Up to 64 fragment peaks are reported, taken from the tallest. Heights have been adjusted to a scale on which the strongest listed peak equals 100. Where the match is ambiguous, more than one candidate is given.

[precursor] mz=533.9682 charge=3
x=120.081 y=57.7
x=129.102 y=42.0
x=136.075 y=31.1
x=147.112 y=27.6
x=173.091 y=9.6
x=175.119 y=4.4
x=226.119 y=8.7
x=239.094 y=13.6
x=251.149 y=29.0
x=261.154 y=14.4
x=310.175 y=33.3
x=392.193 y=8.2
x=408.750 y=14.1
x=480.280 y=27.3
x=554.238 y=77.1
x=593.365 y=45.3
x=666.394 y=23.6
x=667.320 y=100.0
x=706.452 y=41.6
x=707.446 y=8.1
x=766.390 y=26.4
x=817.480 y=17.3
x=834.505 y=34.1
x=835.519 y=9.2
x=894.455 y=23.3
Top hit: HLN[Deamidated]GMLVQLLGLYK
Probability: 95%
Alternatives: none close
Molecular formula: C74H122N18O19S; Monoisotopic mass: 1598.8854 Da; Mass error: -1.7 ppm; Matched intensity: 76%; Bonds covered: 9 of 13; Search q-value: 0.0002; From protein: histidine kinase (PP_0769, Q88PS9); Order taken from the database: H1-L2, N3-M5, G11-L12
Peak assignments:
y1-H2O	129.102
imm(Y)	136.075
y1	147.112
b2	251.149
y2	310.175
y4	480.280
b5	554.238
y5	593.365
b6	667.320
y6	706.452
b7	766.390
y7-NH3	817.480
y7	834.505
b8	894.455

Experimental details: Source species: Pseudomonas putida KT2440. Conditions of this sample: strain: PaW85 (KT2440 isogenic); material: whole cells; genotype: rluA deletion; medium: M9 glucose + casamino acids; time: mid-log phase. The proteins had been digested by trypsin. Mass spectrometer used: LTQ Orbitrap XL.